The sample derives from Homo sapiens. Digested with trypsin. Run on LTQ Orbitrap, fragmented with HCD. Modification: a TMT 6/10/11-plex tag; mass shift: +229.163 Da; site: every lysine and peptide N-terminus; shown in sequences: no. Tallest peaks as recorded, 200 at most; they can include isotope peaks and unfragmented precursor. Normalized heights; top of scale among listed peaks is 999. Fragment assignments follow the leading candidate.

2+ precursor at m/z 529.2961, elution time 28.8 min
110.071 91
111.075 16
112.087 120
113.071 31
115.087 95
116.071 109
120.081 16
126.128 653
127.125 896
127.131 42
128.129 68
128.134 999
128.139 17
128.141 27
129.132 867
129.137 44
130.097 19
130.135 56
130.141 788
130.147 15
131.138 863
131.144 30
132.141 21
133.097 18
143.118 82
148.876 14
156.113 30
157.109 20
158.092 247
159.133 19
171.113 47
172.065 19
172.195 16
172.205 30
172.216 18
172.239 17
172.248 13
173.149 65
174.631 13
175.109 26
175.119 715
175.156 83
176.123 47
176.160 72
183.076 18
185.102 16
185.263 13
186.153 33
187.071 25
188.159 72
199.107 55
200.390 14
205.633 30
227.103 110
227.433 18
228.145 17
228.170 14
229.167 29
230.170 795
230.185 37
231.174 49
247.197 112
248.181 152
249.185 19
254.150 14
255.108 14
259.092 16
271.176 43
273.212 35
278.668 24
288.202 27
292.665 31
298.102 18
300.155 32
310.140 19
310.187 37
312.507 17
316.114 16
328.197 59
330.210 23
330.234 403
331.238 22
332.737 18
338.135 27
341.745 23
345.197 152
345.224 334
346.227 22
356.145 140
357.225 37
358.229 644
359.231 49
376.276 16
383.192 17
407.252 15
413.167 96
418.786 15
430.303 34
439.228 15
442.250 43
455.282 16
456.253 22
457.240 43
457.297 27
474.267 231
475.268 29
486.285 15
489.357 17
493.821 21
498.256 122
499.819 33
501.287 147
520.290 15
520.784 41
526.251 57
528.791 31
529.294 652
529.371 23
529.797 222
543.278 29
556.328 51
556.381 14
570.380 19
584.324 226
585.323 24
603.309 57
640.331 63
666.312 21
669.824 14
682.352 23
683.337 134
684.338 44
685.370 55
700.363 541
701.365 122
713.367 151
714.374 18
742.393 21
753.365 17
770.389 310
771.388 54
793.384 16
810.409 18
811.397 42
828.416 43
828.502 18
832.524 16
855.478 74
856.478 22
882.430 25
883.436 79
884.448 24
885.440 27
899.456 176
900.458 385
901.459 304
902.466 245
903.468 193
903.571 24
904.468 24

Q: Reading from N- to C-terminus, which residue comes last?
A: Arginine, written R.

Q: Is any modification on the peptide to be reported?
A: No modifications to list.

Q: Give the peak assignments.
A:
112.087 imm R-NH3
126.128 tag reporter
127.125 tag reporter
127.131 tag reporter
128.129 tag reporter
128.134 tag reporter
128.139 tag reporter
128.141 tag reporter
129.132 tag reporter
129.137 tag reporter
130.135 tag reporter
130.141 tag reporter
130.147 tag reporter
131.138 tag reporter
131.144 tag reporter
132.141 tag reporter iso1
143.118 int. GL-CO
157.109 y1-H2O
158.092 y1-NH3
171.113 int. GL
175.119 y1
176.123 y1 iso1
187.071 int. EG
199.107 int. PE-CO
227.103 int. PE
230.170 whole tag
231.174 whole tag iso1
259.092 int. EE
271.176 y2-NH3
288.202 y2
298.102 int. EEG-H2O
300.155 int. EGL
316.114 int. EEG
328.197 y3-NH3
330.234 a1
331.238 a1 iso1
338.135 int. PEE-H2O
345.224 y3
346.227 y3 iso1
356.145 int. PEE
358.229 b1
359.231 b1 iso1
413.167 int. PEEG
455.282 b2
456.253 y4-H2O
457.240 y4-NH3
474.267 y4
475.268 y4 iso1
520.290 prec-H2O 2+
520.784 prec-NH3 2+
526.251 int. PEEGL
529.294 prec 2+
529.797 prec 2+ iso1
556.328 a3
584.324 b3
585.323 b3 iso1
603.309 y5
682.352 y6-H2O
683.337 y6-NH3
684.338 y6-NH3 iso1
685.370 a4
700.363 y6
701.365 y6 iso1
713.367 b4
714.374 b4 iso1
742.393 a5
753.365 b5-NH3
770.389 b5
771.388 b5 iso1

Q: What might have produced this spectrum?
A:
1. QPEEGLR, 99%

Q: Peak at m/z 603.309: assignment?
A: mz=603.309; ion=y5; description=the last 5 residues (EEGLR), charge 1+

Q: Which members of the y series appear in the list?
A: y1, y2, y3, y4, y5 and y6.